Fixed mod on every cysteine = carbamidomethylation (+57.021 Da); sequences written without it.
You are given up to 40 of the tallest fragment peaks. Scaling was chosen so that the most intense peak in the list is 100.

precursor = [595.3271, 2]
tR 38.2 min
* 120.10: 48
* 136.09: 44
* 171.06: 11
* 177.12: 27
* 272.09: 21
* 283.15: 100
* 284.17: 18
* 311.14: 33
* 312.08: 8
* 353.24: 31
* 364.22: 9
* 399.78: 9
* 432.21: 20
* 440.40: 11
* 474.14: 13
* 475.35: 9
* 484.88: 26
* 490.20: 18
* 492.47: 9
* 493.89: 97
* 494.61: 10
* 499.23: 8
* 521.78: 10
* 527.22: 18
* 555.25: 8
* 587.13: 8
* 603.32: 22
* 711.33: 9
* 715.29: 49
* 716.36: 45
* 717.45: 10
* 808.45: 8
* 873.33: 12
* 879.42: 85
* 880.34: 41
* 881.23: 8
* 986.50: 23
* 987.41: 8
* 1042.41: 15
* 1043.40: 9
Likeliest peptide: FYYLIHPTK[+8.0142]
Est. probability: 0.99
Chemical formula: C54[13C]6H84N10[15N]2O13; Calculated mass: 1188.6423 Da; Mass error: -2.2 ppm; Share of listed intensity explained: 51%; Cleavages seen: 6 of 8; Source protein: Hyaluronan and proteoglycan link protein 1 (HAPLN1, P10859); Taxon: Sus scrofa; Observed mass: 1188.640 Da
Interpreted peaks:
* 120.10: 48 = ?
* 136.09: 44 = imm. Y
* 171.06: 11 = ?
* 177.12: 27 = ?
* 272.09: 21 = ?
* 283.15: 100 = a2+
* 284.17: 18 = ?
* 311.14: 33 = b2+
* 312.08: 8 = ?
* 353.24: 31 = y3+
* 364.22: 9 = ?
* 399.78: 9 = ?
* 432.21: 20 = ?
* 440.40: 11 = y7++
* 474.14: 13 = b3+
* 475.35: 9 = ?
* 484.88: 26 = ?
* 490.20: 18 = y4+
* 492.47: 9 = ?
* 493.89: 97 = ?
* 494.61: 10 = ?
* 499.23: 8 = ?
* 521.78: 10 = y8++
* 527.22: 18 = ?
* 555.25: 8 = ?
* 587.13: 8 = b4+
* 603.32: 22 = y5+
* 711.33: 9 = ?
* 715.29: 49 = ?
* 716.36: 45 = y6+
* 717.45: 10 = y6+ isotope
* 808.45: 8 = ?
* 873.33: 12 = ?
* 879.42: 85 = y7+
* 880.34: 41 = y7+ isotope
* 881.23: 8 = ?
* 986.50: 23 = ?
* 987.41: 8 = ?
* 1042.41: 15 = y8+
* 1043.40: 9 = y8+ isotope

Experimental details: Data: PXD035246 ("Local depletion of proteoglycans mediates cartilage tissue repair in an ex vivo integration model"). The specimen is from Sus scrofa domesticus. Conditions of this sample: material: articular cartilage explant; medium: SILAC DMEM with 10% dialyzed FBS, heavy arginine and lysine. Protease used: trypsin. Mass spectrometer Orbitrap Fusion Lumos, fragmentation HCD. Fragments were measured at unit resolution, so match them within 0.5 m/z.